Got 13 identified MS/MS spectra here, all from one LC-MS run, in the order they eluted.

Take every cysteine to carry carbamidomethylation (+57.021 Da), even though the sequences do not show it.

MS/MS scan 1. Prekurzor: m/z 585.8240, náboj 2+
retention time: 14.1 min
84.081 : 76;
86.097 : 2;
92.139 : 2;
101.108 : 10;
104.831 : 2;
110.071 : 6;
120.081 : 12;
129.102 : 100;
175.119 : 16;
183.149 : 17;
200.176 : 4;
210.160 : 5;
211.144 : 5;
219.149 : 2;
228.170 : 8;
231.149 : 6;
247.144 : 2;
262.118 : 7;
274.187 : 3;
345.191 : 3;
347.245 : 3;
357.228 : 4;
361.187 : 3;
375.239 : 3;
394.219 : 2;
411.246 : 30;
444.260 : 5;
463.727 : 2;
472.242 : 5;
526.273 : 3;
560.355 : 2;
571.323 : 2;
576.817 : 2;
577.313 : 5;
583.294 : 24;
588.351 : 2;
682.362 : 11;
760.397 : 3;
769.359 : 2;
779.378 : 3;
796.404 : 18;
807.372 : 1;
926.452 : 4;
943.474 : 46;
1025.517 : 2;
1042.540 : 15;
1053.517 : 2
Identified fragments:
  175.119 y1
  274.187 y2
  411.246 y3
  526.273 y4
  583.294 y5
  682.362 y6
  796.404 y7
  943.474 y8
  472.242 y8 2+
  1042.540 y9
  228.170 b2
  375.239 b3
  588.351 b5
  760.397 b7
  394.219 y3-NH3
  779.378 y7-NH3
  926.452 y8-NH3
  463.727 y8-NH3 2+
  1025.517 y9-NH3
  210.160 b2-H2O
  211.144 b2-NH3
  357.228 b3-H2O
  571.323 b5-NH3
  101.108 a1
  200.176 a2
  347.245 a3
  560.355 a5
  576.817 precursor-H2O 2+
  577.313 precursor-NH3 2+
  219.149 internal-VF-CO
  247.144 internal-VF
  262.118 internal-FN
  361.187 internal-VFN
  84.081 imm. K-NH3
  110.071 imm. H
  120.081 imm. F
Proposed sequence: KVFNVGDHVR
Match confidence: 99%
Other candidates: none found
Formula: C52H83N17O14; Theoretical neutral mass: 1169.6305 Da; Matched intensity: 71%; Protein match: 30S ribosomal protein S1 (rps1, C7GDH9); Residues: 235-244; Protein's organism: Roseburia intestinalis

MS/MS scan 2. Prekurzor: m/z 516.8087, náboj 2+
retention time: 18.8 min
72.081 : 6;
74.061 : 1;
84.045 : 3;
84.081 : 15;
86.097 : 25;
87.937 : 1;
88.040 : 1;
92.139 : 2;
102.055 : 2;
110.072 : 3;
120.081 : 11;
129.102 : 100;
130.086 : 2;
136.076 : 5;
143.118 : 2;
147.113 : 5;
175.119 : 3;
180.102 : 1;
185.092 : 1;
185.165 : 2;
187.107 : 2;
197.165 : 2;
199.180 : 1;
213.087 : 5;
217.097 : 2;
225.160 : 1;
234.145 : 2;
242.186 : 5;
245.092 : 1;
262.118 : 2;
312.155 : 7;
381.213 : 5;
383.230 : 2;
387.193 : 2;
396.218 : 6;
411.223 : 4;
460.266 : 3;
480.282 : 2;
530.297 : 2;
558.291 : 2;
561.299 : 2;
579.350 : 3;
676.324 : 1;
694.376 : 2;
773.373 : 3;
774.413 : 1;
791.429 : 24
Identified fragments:
  147.113 y1
  234.145 y2
  381.213 y3
  480.282 y4
  579.350 y5
  694.376 y6
  791.429 y7
  396.218 y7 2+
  460.266 y8 2+
  242.186 b2
  129.102 y1-H2O
  130.086 y1-NH3
  225.160 b2-NH3
  312.155 internal-PDV
  411.223 internal-PDVV
  558.291 internal-PDVVF
  72.081 imm. V
  84.081 imm. K-NH3
  86.097 imm. L/I
  88.040 imm. D
  120.081 imm. F
Proposed sequence: IKPDVVFSK
Match confidence: 99%
Other candidates: none found
Formula: C49H81N11O13; Theoretical neutral mass: 1031.6015 Da; Matched intensity: 81%; Protein match: UDP-N-acetylglucosamine--N-acetylmuramyl-(pentapeptide) pyrophosphoryl-undecaprenol N-acetylglucosamine transferase (murG, C7G5S0); Residues: 98-106; Protein's organism: Roseburia intestinalis

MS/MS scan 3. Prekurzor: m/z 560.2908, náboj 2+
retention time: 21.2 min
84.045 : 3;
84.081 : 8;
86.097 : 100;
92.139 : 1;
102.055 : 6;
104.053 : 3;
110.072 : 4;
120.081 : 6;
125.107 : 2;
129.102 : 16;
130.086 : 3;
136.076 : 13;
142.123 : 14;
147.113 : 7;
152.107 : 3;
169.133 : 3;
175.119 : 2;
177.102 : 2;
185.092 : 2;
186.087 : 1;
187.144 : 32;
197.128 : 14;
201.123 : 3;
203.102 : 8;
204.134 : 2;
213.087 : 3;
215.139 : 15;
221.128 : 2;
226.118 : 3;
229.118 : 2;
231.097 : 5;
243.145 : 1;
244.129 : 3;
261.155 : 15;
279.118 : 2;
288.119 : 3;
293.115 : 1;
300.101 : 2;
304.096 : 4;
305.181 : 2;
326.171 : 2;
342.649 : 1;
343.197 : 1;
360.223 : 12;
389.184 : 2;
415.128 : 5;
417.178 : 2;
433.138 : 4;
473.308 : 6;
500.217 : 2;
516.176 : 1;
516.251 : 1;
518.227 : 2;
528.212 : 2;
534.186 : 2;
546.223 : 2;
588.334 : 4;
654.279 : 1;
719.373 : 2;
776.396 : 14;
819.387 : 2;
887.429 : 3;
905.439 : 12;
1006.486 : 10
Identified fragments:
  147.113 y1
  261.155 y2
  360.223 y3
  473.308 y4
  588.334 y5
  719.373 y6
  776.396 y7
  905.439 y8
  1006.486 y9
  215.139 b2
  129.102 y1-H2O
  130.086 y1-NH3
  243.145 y2-H2O
  244.129 y2-NH3
  343.197 y3-NH3
  887.429 y8-H2O
  197.128 b2-H2O
  326.171 b3-H2O
  187.144 a2
  201.123 internal-DI-CO
  203.102 internal-TE-CO
  213.087 internal-TE-H2O
  229.118 internal-DI
  231.097 internal-TE
  288.119 internal-TEG
  304.096 internal-GMD
  417.178 internal-GMDI
  433.138 internal-EGMD
  84.045 imm. E-H2O
  84.081 imm. K-NH3
  86.097 imm. L/I
  102.055 imm. E
  104.053 imm. M
Proposed sequence: ITEGMDIVNK
Match confidence: 99%
Other candidates: none found
Formula: C47H82N12O17S; Theoretical neutral mass: 1118.5642 Da; Matched intensity: 79%; Protein match: Peptidyl-prolyl cis-trans isomerase (ppiB, C7G6M5); Residues: 127-136; Protein's organism: Roseburia intestinalis

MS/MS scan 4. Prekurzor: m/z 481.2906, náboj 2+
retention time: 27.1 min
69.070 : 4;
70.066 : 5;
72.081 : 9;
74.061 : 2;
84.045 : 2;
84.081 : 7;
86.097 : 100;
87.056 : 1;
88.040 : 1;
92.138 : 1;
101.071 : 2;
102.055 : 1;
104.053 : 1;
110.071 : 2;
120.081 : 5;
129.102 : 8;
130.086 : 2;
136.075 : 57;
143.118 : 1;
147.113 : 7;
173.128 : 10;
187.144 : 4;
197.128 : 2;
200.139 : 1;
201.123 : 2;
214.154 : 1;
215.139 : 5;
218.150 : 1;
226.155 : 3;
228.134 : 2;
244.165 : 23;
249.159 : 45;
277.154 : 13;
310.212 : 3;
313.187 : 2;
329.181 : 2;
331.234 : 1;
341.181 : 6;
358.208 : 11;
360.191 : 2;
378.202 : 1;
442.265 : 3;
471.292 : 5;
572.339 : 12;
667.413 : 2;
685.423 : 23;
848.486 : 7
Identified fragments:
  147.113 y1
  244.165 y2
  358.208 y3
  471.292 y4
  572.339 y5
  685.423 y6
  848.486 y7
  277.154 b2
  129.102 y1-H2O
  130.086 y1-NH3
  226.155 y2-H2O
  341.181 y3-NH3
  667.413 y6-H2O
  249.159 a2
  187.144 internal-LT-CO
  197.128 internal-LT-H2O
  200.139 internal-IN-CO
  215.139 internal-LT
  228.134 internal-IN
  329.181 internal-TIN
  360.191 internal-YLT-H2O
  378.202 internal-YLT
  442.265 internal-LTIN
  70.066 imm. P
  74.061 imm. T
  84.081 imm. K-NH3
  86.097 imm. L/I
  87.056 imm. N
  136.075 imm. Y
Proposed sequence: IYLTINPK
Match confidence: 99%
Other candidates: none found
Formula: C46H76N10O12; Theoretical neutral mass: 960.5644 Da; Matched intensity: 88%; Protein match: SseB protein N-terminal domain-containing protein (RIL182_03426, C7G8I3); Residues: 239-246; Protein's organism: Roseburia intestinalis

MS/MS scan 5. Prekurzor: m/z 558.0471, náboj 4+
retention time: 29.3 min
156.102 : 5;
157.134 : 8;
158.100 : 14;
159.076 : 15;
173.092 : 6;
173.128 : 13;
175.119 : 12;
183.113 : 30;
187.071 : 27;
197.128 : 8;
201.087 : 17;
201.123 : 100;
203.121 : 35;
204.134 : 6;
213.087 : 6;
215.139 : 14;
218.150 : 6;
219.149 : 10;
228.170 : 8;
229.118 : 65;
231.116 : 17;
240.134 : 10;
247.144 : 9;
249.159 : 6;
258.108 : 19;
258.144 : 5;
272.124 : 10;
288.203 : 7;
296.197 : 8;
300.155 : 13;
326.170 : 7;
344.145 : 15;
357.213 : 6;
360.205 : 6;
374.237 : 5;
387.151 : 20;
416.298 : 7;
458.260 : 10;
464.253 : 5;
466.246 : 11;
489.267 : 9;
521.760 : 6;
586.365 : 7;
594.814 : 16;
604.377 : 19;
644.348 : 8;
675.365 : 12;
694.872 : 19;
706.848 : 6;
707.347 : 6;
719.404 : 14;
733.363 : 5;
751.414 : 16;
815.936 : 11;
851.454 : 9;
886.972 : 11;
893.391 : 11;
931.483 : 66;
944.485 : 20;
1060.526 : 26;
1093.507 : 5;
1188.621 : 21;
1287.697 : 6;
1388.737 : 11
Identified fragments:
  175.119 y1
  288.203 y2
  416.298 y3
  604.377 y5
  719.404 y6
  360.205 y6 2+
  931.483 y8
  466.246 y8 2+
  1060.526 y9
  1188.621 y10
  594.814 y10 2+
  1287.697 y11
  644.348 y11 2+
  1388.737 y12
  694.872 y12 2+
  751.414 y13 2+
  815.936 y14 2+
  851.454 y15 2+
  886.972 y16 2+
  944.485 y17 2+
  229.118 b2
  586.365 y5-H2O
  521.760 y9-H2O 2+
  201.123 a2
  159.076 internal-DA-CO
  173.092 internal-AE-CO
  187.071 internal-DA
  197.128 internal-IT-H2O
  201.087 internal-AE
  213.087 internal-PD
  215.139 internal-IT
  228.170 internal-VK
  240.134 internal-KE-H2O
  258.108 internal-DAA
  258.144 internal-KE
  272.124 internal-AAE
  300.155 internal-IDA
  344.145 internal-DID
  357.213 internal-VKE
  387.151 internal-DAAE
  458.260 internal-TVKE
Proposed sequence: LDIDAAEITVKEPDDSTKIR
Match confidence: 99%
Other candidates: none found
Formula: C95H161N25O36; Theoretical neutral mass: 2228.1536 Da; Matched intensity: 75%; Protein match: DUF4097 domain-containing protein (RIL182_01086, C7G6H4); Residues: 126-145; Protein's organism: Roseburia intestinalis

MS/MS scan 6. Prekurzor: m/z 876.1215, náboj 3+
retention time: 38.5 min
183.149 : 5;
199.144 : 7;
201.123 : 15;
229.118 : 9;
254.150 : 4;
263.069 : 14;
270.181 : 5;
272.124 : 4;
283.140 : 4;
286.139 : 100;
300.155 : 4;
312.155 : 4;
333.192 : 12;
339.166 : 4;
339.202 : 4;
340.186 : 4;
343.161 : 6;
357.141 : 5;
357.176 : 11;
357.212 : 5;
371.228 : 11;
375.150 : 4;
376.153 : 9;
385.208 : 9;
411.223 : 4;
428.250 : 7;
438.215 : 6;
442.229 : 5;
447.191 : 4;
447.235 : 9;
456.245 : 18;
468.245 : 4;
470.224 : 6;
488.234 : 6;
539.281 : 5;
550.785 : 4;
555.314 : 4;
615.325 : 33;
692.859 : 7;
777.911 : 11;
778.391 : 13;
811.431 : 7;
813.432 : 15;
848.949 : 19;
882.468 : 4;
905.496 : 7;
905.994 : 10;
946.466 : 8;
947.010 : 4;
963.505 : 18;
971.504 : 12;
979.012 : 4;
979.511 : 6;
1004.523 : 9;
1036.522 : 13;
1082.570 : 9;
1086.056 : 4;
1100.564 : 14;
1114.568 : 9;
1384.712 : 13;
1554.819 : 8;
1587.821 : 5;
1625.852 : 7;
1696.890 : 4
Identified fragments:
  333.192 y2
  447.235 y3
  615.325 y5
  778.391 y6
  963.505 y8
  1100.564 y9
  550.785 y9 2+
  1384.712 y12
  692.859 y12 2+
  1554.819 y14
  777.911 y14 2+
  1625.852 y15
  813.432 y15 2+
  1696.890 y16
  848.949 y16 2+
  905.496 y17 2+
  979.012 y18 2+
  1036.522 y19 2+
  1086.056 y20 2+
  1114.568 y21 2+
  286.139 b3
  456.245 b5
  555.314 b6
  947.010 y18-CH4SO 2+
  1004.523 y19-CH4SO 2+
  1082.570 y21-CH4SO 2+
  428.250 a5
  201.123 internal-DL-CO
  229.118 internal-DL
  263.069 internal-DM[+15.9949]
  270.181 internal-LGV
  272.124 internal-GVD
  283.140 internal-PAN
  300.155 internal-ADL
  357.176 internal-ADLG
  376.153 internal-DM[+15.9949]L
  385.208 internal-DLGV
  447.191 internal-DM[+15.9949]LA
  905.994 y17 2+ M+1
  979.511 y18 2+ M+1
Proposed sequence: VADLGVDM[+15.9949]LAAGIGNIHGKYPANWK
Match confidence: 99%
Other candidates: none found
Formula: C118H184N32O34S; Theoretical neutral mass: 2625.3373 Da; Matched intensity: 78%; Protein match: Fructose-1,6-bisphosphate aldolase, class II (fba, C7G5D8); Residues: 161-185; Protein's organism: Roseburia intestinalis

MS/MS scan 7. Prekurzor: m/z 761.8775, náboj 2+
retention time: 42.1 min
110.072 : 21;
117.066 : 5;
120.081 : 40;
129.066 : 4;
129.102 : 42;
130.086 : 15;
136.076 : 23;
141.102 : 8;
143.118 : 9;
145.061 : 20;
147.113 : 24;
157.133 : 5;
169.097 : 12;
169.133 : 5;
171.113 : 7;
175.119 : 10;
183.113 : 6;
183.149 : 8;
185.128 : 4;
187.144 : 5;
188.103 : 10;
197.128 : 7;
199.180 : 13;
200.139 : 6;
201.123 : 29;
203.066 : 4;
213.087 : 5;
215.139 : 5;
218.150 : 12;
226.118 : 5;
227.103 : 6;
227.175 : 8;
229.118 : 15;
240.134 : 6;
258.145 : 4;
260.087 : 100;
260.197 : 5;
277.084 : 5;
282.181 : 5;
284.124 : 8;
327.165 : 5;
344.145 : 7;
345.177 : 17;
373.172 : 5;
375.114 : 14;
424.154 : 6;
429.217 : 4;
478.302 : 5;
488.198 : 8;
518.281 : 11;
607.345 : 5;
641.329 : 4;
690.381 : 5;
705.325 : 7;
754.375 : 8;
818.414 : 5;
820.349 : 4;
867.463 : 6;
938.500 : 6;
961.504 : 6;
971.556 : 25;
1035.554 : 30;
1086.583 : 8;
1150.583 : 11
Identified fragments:
  147.113 y1
  218.150 y2
  478.302 y4
  607.345 y5
  754.375 y6
  867.463 y7
  938.500 y8
  1035.554 y9
  518.281 y9 2+
  1150.583 y10
  145.061 b2
  260.087 b3
  373.172 b4
  488.198 b5
  129.102 y1-H2O
  130.086 y1-NH3
  200.139 y2-H2O
  201.123 y2-NH3
  690.381 y6-CH4SO
  971.556 y9-CH4SO
  1086.583 y10-CH4SO
  117.066 a2
  345.177 a4
  141.102 internal-PA-CO
  157.133 internal-AI-CO
  169.097 internal-PA
  185.128 internal-AI
  213.087 internal-DP
  229.118 internal-DI
  277.084 internal-M[+15.9949]E
  282.181 internal-PAI
  284.124 internal-DPA
  344.145 internal-DID
  424.154 internal-M[+15.9949]EF
  429.217 internal-PAIM[+15.9949]
  705.325 internal-PAIM[+15.9949]EF
  120.081 imm. F
Proposed sequence: SGDIDPAIM[+15.9949]EFIAK
Match confidence: 99%
Other candidates: none found
Formula: C67H107N15O23S; Theoretical neutral mass: 1521.7385 Da; Matched intensity: 72%; Protein match: Acetate kinase (ackA, C7GEX0); Residues: 241-254; Protein's organism: Roseburia intestinalis

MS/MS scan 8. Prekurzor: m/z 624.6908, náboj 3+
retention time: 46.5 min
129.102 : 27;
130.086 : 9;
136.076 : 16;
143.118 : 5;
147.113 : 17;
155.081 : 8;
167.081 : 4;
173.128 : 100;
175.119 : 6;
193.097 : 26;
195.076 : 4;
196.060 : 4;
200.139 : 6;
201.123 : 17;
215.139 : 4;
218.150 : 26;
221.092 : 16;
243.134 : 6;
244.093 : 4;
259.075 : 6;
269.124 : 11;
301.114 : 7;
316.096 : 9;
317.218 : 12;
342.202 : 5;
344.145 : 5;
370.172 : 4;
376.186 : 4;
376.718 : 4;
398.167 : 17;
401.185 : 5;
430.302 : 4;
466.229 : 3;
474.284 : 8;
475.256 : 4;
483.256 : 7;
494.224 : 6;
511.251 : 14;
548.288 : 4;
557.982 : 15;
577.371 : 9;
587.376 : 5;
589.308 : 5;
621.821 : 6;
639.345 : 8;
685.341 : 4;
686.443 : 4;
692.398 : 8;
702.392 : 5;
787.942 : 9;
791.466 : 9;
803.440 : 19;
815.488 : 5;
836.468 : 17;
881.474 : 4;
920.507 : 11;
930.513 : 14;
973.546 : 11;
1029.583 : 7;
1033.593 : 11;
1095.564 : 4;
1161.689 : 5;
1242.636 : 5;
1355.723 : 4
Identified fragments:
  147.113 y1
  218.150 y2
  317.218 y3
  430.302 y4
  577.371 y5
  692.398 y6
  791.466 y7
  920.507 y8
  1033.593 y9
  1161.689 y10
  787.942 y14 2+
  836.468 y15 2+
  557.982 y15 3+
  201.123 b2
  129.102 y1-H2O
  130.086 y1-NH3
  200.139 y2-H2O
  639.345 b12-H2O 2+
  173.128 a2
  155.081 internal-PG
  215.139 internal-EL-CO
  243.134 internal-EL
  244.093 internal-NE
  269.124 internal-PGN
  301.114 internal-GNE
  342.202 internal-LEV
  344.145 internal-EVD
  376.186 internal-DFL
  398.167 internal-PGNE
  475.256 internal-VDFL
  511.251 internal-PGNEL
Proposed sequence: SIPGNELKLEVDFLVAK
Match confidence: 99%
Other candidates: none found
Formula: C86H142N20O26; Theoretical neutral mass: 1871.0404 Da; Matched intensity: 63%; Protein match: DNA-directed RNA polymerase subunit beta' (rpoC, C7GG92); Residues: 587-603; Protein's organism: Roseburia intestinalis
Likely interfering peptide: EM[+15.9949]GITLDWIR (2+), giving y1 175.119, y3 474.284, y4 589.308, y5 702.392, y6 803.440, y8 973.546

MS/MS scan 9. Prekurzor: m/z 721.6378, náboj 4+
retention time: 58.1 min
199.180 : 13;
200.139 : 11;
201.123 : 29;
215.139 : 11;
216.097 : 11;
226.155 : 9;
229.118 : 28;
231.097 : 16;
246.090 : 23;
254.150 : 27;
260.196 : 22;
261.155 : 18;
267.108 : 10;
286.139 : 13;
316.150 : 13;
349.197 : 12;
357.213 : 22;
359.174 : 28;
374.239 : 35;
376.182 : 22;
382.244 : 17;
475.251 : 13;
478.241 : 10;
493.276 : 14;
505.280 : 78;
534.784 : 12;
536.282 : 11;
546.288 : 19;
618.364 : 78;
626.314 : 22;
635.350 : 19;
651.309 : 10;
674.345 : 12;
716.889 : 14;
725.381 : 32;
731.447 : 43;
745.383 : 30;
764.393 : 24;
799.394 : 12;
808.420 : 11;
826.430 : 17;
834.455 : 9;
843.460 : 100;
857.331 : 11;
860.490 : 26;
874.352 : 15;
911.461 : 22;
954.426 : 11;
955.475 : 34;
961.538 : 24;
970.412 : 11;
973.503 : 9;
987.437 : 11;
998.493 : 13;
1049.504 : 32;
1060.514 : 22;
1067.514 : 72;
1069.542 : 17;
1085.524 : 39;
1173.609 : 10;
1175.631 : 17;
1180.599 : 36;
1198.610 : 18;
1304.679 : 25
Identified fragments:
  260.196 y2
  374.239 y3
  505.280 y4
  618.364 y5
  731.447 y6
  860.490 y7
  961.538 y8
  1175.631 y10
  1304.679 y11
  716.889 y12 2+
  843.460 y15 2+
  229.118 b2
  286.139 b3
  635.350 b6
  764.393 b7
  911.461 b8
  998.493 b9
  1085.524 b10
  1198.610 b11
  357.213 y3-NH3
  834.455 y15-H2O 2+
  1067.514 b10-H2O
  1180.599 b11-H2O
  201.123 a2
  231.097 internal-TE
  246.090 internal-MN
  254.150 internal-PGV
  267.108 internal-HE
  316.150 internal-DVT
  359.174 internal-IMN
  382.244 internal-PGVK
  626.314 internal-PGVKED
Proposed sequence: IDGVLHEFSSIPGVKEDVTEIIMNIK
Match confidence: 99%
Other candidates: none found
Formula: C129H211N31O41S; Theoretical neutral mass: 2882.5099 Da; Matched intensity: 66%; Protein match: DNA-directed RNA polymerase subunit alpha (rpoA, C7GCX5); Residues: 58-83; Protein's organism: Roseburia intestinalis

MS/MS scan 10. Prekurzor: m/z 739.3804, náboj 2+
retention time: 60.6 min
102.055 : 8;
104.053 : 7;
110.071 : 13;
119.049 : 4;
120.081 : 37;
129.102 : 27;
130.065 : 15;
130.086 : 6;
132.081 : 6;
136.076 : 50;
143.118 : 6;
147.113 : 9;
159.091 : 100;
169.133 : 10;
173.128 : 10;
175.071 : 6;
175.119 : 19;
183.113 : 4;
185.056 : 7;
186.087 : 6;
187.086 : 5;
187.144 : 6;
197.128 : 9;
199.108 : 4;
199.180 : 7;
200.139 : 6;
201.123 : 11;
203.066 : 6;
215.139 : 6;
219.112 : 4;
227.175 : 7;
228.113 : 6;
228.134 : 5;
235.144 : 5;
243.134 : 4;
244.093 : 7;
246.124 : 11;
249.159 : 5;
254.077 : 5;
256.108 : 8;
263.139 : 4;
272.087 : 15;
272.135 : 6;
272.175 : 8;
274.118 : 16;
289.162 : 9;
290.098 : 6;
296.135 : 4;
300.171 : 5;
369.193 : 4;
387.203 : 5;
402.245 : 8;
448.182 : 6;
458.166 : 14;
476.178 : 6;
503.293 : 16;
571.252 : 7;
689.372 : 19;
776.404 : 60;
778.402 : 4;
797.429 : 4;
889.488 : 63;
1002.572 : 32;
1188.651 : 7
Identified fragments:
  175.119 y1
  289.162 y2
  402.245 y3
  503.293 y4
  689.372 y5
  776.404 y6
  889.488 y7
  1002.572 y8
  1188.651 y9
  203.066 b2
  290.098 b3
  476.178 b4
  272.135 y2-NH3
  185.056 b2-H2O
  272.087 b3-H2O
  458.166 b4-H2O
  571.252 b5-H2O
  175.071 a2
  448.182 a4
  173.128 internal-LS-CO
  183.113 internal-LS-H2O
  187.144 internal-TI-CO
  197.128 internal-TI-H2O
  199.180 internal-LL-CO
  200.139 internal-IN-CO
  201.123 internal-LS
  215.139 internal-TI
  227.175 internal-LL
  228.134 internal-IN
  246.124 internal-SW-CO
  256.108 internal-SW-H2O
  272.175 internal-WL-CO
  274.118 internal-SW
  300.171 internal-WL
  369.193 internal-SWL-H2O
  387.203 internal-SWL
  159.091 imm. W
Proposed sequence: DSSWLLSWTINR
Match confidence: 99%
Other candidates: none found
Formula: C67H100N18O20; Theoretical neutral mass: 1476.7361 Da; Matched intensity: 67%; Protein match: Oleate hydratase (RIL182_03351, C7G8R7); Residues: 448-459; Protein's organism: Roseburia intestinalis

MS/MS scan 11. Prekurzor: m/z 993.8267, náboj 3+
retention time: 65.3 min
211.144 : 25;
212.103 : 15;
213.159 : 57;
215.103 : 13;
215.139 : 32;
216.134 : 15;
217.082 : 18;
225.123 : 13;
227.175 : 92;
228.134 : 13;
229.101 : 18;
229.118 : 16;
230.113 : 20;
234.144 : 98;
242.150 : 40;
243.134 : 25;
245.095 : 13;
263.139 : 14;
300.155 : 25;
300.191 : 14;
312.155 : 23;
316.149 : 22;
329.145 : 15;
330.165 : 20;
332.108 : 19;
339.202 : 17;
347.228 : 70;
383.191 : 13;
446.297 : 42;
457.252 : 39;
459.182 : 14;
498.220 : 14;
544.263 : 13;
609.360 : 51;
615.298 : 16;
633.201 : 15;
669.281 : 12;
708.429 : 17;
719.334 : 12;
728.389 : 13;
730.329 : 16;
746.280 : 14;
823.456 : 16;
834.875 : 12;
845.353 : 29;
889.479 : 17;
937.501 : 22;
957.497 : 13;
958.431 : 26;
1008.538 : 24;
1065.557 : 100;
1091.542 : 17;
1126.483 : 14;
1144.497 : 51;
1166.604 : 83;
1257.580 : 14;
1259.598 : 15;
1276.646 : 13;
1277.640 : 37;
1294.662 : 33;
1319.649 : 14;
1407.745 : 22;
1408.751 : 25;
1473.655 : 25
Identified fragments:
  234.144 y2
  347.228 y3
  446.297 y4
  609.360 y5
  708.429 y6
  823.456 y7
  937.501 y8
  1008.538 y9
  1065.557 y10
  1166.604 y11
  1294.662 y12
  1407.745 y13
  213.159 b2
  300.191 b3
  544.263 b5
  730.329 b7
  845.353 b8
  958.431 b9
  1144.497 b11
  1257.580 b12
  1473.655 b14
  216.134 y2-H2O
  215.139 y4-NH3 2+
  1276.646 y12-H2O
  1277.640 y12-NH3
  1126.483 b11-H2O
  212.103 internal-QT-H2O
  215.103 internal-DV
  217.082 internal-TD
  225.123 internal-EL-H2O
  229.118 internal-DL
  230.113 internal-QT
  242.150 internal-LQ
  243.134 internal-EL
  263.139 internal-VY
  300.155 internal-LGE
  312.155 internal-LTD-H2O
  316.149 internal-ISD
  329.145 internal-NDV
  330.165 internal-LTD
  332.108 internal-SDE
  1408.751 y13 M+1
Proposed sequence: VISDEGEDLGELTDVLQTGANDVYVISK
Match confidence: 99%
Other candidates: none found
Formula: C128H207N31O50; Theoretical neutral mass: 2978.4608 Da; Matched intensity: 75%; Protein match: Ribosome maturation factor RimM (rimM, C7GEV3); Residues: 124-151; Protein's organism: Roseburia intestinalis

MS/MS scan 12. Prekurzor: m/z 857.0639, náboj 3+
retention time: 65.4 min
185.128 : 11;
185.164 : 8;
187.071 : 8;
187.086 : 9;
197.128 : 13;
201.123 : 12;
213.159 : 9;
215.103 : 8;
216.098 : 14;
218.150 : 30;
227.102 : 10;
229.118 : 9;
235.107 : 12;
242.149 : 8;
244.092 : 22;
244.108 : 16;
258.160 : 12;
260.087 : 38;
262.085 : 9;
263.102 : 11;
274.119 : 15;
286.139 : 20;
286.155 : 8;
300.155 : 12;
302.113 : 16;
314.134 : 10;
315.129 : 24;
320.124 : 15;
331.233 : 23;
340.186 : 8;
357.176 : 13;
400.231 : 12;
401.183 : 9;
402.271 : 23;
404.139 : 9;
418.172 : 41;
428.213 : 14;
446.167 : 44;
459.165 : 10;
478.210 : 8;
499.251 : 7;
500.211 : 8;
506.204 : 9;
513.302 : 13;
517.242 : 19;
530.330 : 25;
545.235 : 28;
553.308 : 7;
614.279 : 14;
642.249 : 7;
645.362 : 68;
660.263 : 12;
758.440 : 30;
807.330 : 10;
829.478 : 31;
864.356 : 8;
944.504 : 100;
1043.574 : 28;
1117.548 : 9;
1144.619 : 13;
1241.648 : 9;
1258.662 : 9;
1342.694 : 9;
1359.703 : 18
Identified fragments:
  218.150 y2
  331.233 y3
  402.271 y4
  530.330 y5
  645.362 y6
  758.440 y7
  829.478 y8
  944.504 y9
  1043.574 y10
  1144.619 y11
  1258.662 y12
  1359.703 y13
  260.087 b3
  446.167 b4
  545.235 b5
  660.263 b6
  807.330 b7
  864.356 b8
  201.123 y2-NH3
  513.302 y5-NH3
  1342.694 y13-NH3
  642.249 b6-H2O
  418.172 a4
  517.242 a5
  185.128 internal-AL
  187.071 internal-DA
  215.103 internal-VD
  216.098 internal-TN
  229.118 internal-LD
  235.107 internal-DF-CO
  244.092 internal-DQ
  244.108 internal-GW
  258.160 internal-WV-CO
  262.085 internal-CT
  263.102 internal-DF
  274.119 internal-DW-CO
  286.139 internal-VDA
  286.155 internal-WV
  300.155 internal-DAL
  302.113 internal-DW
  315.129 internal-DQA
  320.124 internal-DFG
  357.176 internal-LDQ
  401.183 internal-DWV
  404.139 internal-GWC
  428.213 internal-ALDQ
  506.204 internal-DFGW
Proposed sequence: SGDWVDFGWCTNTVDALDQALAK
Match confidence: 99%
Other candidates: none found
Formula: C113H165N29O38S; Theoretical neutral mass: 2568.1591 Da; Matched intensity: 86%

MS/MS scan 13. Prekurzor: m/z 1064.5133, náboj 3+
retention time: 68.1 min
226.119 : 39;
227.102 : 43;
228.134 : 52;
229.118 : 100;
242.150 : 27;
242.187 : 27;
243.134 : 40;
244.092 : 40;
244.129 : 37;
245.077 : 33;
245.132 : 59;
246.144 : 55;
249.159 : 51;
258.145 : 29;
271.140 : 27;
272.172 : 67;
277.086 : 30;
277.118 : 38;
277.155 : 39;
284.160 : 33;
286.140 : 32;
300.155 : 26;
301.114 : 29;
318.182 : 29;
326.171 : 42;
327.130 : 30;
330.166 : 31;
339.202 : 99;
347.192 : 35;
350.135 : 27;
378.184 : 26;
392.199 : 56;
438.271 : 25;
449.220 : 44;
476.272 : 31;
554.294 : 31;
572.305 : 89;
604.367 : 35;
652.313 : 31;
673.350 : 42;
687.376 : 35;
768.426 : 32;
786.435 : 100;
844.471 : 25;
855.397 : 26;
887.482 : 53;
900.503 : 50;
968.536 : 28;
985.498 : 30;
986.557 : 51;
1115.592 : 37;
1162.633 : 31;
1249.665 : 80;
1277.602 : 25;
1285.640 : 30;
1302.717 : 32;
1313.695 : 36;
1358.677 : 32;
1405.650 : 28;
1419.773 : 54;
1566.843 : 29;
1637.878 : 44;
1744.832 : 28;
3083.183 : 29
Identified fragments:
  246.144 y2
  347.192 y3
  985.498 y8
  244.129 b2
  572.305 b5
  673.350 b6
  786.435 b7
  887.482 b8
  986.557 b9
  1115.592 b10
  1358.677 b13
  1744.832 b17
  228.134 y2-H2O
  229.118 y2-NH3
  330.166 y3-NH3
  226.119 b2-H2O
  227.102 b2-NH3
  554.294 b5-H2O
  768.426 b7-H2O
  968.536 b9-H2O
  244.092 internal-GAD
  286.140 internal-VEG
  300.155 internal-DAL
  350.135 internal-AYD
Proposed sequence: KDQTVTITVEGADEDAAYDALKSFFETNL
Match confidence: 90%
Other candidates: none found
Formula: C140H215N33O52; Theoretical neutral mass: 3190.5194 Da; Matched intensity: 41%; Protein match: Phosphocarrier protein HPr (ptsH_2, C7GD81); Residues: 57-85; Protein's organism: Roseburia intestinalis

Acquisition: organism=Roseburia intestinalis L1-82. Sample conditions: strain: L1-82; genome: PRJNA30005; medium: YCFA with 0.5% glucose; time: mid-exponential phase. The enzyme used for digestion was trypsin. Acquisition details: instrument Q Exactive, fragmentation HCD.